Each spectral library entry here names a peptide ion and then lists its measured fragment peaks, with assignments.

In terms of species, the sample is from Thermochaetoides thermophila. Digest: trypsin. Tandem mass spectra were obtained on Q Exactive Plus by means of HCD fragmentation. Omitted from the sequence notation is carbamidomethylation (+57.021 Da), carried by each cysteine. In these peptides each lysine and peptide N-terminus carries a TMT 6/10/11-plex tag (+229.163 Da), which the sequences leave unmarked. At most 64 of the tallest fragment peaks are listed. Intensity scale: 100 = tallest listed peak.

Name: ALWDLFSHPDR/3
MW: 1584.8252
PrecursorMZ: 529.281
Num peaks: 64
110.071 21 Imm-H
120.080 33 Imm-F
136.075 1
159.091 7 Imm-W
173.462 2
173.471 5
175.118 21 y(1)
179.092 1
187.086 1
197.103 3 internal-SH-CO
225.098 6 internal-SH
230.113 2
230.169 5 whole tag
233.164 2
262.632 9 y(4) 2+
273.118 2 y(2)-NH3
273.212 2 a(1)
285.086 1
286.690 2
290.145 2 y(2)
300.688 2
301.206 8 b(1)
302.112 2 internal-WD
306.147 5 y(5) 2+
327.165 2
332.134 1
354.155 2 internal-FSH-H2O
370.171 7 y(3)-NH3
372.165 2 internal-FSH
376.275 4
379.682 5 y(6) 2+
386.296 2 a(2)
387.197 49 y(3)
414.290 19 b(2)
436.223 3 y(7) 2+
471.311 2
483.313 1
506.246 2 y(4)-H2O
523.277 2 p-H2O 3+
524.256 15 y(4)
570.379 1
572.374 2 a(3)
586.338 9
593.277 3 y(5)-H2O
594.267 2 y(5)-NH3
600.369 9 b(3)
611.288 44 y(5)
643.411 2
658.375 2
714.394 4
715.396 100 b(4)
740.341 2 y(6)-H2O
741.339 2
758.357 28 y(6)
800.487 3 a(5)
827.481 1
828.480 35 b(5)
871.442 6 y(7)
947.557 2 a(6)
975.548 8 b(6)
986.466 5 y(8)
1034.585 2 a(7)
1044.570 6 b(7)-H2O
1062.580 8 b(7)
ID confidence: 99%

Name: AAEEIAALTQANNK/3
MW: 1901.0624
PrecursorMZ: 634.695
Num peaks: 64
102.055 8 Imm-E
110.071 7
120.081 6
136.075 8
143.118 6
173.463 11
173.472 8
175.119 5
197.128 6 internal-LT-H2O
215.138 6 internal-LT
230.113 11 internal-TQ
230.170 33 whole tag
248.180 20
261.155 22
268.165 6
372.210 22
374.239 15
376.275 44 y(1)
393.226 6
407.728 41
443.246 14
473.303 6
474.292 13
487.306 7
490.318 21 y(2)
501.285 7 b(3)
504.333 31
524.786 12
525.036 9
549.820 7
550.314 10
553.056 7
553.308 9
573.363 21
587.334 8 y(3)-NH3
603.404 6
604.361 57 y(3)
618.669 14
623.016 5
624.901 7
630.328 62 b(4)
656.363 7
658.370 10 y(4)-NH3
675.398 61 y(4)
699.378 31
702.405 23
716.428 17
728.074 7
737.073 31
743.411 47 b(5)
774.768 11
786.431 15 y(5)-NH3
803.457 25 y(5)
814.450 67 b(6)
816.450 25
840.139 5
840.476 9
845.471 13
885.487 100 b(7)
904.504 28 y(6)
927.481 7
944.507 37
998.571 17 b(8)
1081.611 6 b(9)-H2O
ID confidence: 99%

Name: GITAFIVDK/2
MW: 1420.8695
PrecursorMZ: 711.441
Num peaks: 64
110.071 4
116.289 2
120.080 5 Imm-F
136.075 3
140.861 3
159.091 2
173.149 4
173.467 18
175.118 3
175.156 2
177.867 2
186.152 3
188.159 3
230.170 60 whole tag
248.180 11
287.191 22 b(1)
320.159 2 internal-TAF
330.269 3
340.699 2
372.280 22 a(2)
375.272 4
376.275 100 y(1)
376.303 3
400.275 35 b(2)
437.246 2
457.296 3
473.328 4 a(3)
491.302 27 y(2)
501.323 27 b(3)
505.318 4
544.366 8 a(4)
554.348 4 b(4)-H2O
571.360 2
572.359 39 b(4)
587.372 3
590.370 33 y(3)
648.393 2
689.430 8
691.433 12 a(5)
702.439 11 p-H2O 2+
703.456 21 y(4)
718.423 3
719.427 55 b(5)
758.389 3
776.431 5
804.520 7 a(6)
832.513 47 b(6)
850.522 29 y(5)
899.462 3
899.956 5
921.560 26 y(6)
931.582 25 b(7)
1022.606 37 y(7)
1046.607 65 b(8)
1064.621 11
1135.687 6 y(8)
1192.712 16
1246.725 4
1247.731 5
1249.740 8
1263.747 13
1264.750 49
1266.758 61
1267.757 76
ID confidence: 99%